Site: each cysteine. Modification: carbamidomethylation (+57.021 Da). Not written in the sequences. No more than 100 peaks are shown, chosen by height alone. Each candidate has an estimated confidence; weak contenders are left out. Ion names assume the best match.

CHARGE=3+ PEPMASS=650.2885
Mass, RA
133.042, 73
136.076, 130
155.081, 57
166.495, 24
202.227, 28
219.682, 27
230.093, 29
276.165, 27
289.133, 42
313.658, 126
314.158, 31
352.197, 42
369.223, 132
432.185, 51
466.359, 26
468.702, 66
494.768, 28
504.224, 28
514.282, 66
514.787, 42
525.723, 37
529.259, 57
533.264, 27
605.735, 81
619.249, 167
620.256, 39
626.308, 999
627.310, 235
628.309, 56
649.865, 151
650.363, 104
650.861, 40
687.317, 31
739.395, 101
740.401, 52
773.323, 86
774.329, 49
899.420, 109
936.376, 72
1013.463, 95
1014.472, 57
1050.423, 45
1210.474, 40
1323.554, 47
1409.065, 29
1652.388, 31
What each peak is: 133.042 is a1, 136.076 is Imm-Y, 155.081 is internal PG, 289.133 is b2, 313.658 is y5++, 314.158 is y5++ iso1, 352.197 is y3-NH3, 369.223 is y3, 432.185 is internal PGYN, 468.702 is b8++, 504.224 is b4, 525.723 is b9++, 529.259 is y4, 605.735 is b10++, 619.249 is b5, 620.256 is b5 iso1, 626.308 is y5, 627.310 is y5 iso1, 628.309 is y5 iso2, 739.395 is y6, 740.401 is y6 iso1, 773.323 is b7, 774.329 is b7 iso1, 899.420 is y7, 936.376 is b8, 1013.463 is y8, 1014.472 is y8 iso1, 1050.423 is b9, 1210.474 is b10, 1323.554 is b11
Potential peptides: {"CKNTDPGYNCLPCPPR": "almost certain"}
PTMs: only the fixed ones
Formula: C80H125N25O26S3
Precursor mass error: +2.4 ppm
Backbone bonds with an ion: 10 of 15
Protein match: Thrombospondin-1 (Thbs1, P35441)
Location: 608-623
Organism: Mus musculus
Neutral mass: 1947.844 Da
Residues the ladder does not order: C1-K2, N3-T4, P6-G7, P14-R16

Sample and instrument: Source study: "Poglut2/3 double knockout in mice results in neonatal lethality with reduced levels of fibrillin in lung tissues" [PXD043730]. The sample was prepared from Mus musculus. Protease: trypsin. Instrument: Q Exactive; fragmentation: HCD.